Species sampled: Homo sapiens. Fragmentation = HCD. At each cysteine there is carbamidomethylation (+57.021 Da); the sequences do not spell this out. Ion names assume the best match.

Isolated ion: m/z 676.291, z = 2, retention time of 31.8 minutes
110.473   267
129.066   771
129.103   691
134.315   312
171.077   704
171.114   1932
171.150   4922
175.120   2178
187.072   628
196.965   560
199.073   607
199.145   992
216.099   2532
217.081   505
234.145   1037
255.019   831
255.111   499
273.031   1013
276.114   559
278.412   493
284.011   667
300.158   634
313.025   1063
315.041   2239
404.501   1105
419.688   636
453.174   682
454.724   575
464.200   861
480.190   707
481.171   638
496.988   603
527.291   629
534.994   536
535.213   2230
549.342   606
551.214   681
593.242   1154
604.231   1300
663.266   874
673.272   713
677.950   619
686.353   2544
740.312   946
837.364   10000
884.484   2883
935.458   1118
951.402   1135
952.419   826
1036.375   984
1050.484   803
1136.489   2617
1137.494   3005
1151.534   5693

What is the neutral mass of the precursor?
It is 1350.567 Da, since (m/z − 1.00728) × 2 gives that value.

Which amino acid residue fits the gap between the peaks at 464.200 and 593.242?
Spacing 129.042 -> glutamate (E), residue mass 129.043.

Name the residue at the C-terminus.
K (lysine).

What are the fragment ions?
y2 = 234.145, y4 = 464.200, y5 = 593.242, y6 = 740.312, y7 = 837.364, y8 = 951.402, y11 = 1136.489, b2 = 216.099, y1-H2O = 129.103, b2-NH3 = 199.073, b3-H2O = 255.111, internal-PFEDD = 604.231, y11 isotope = 1137.494

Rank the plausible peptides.
TNGGANPFEDDSK (high, 99%)

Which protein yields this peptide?
Protein kinase C and casein kinase substrate in neurons protein 1 (PACSIN1, Q9BY11), residues 374 to 386.

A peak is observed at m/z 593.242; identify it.
That's y5 at m/z 593.242, in other words the last 5 residues (EDDSK), charge 1+.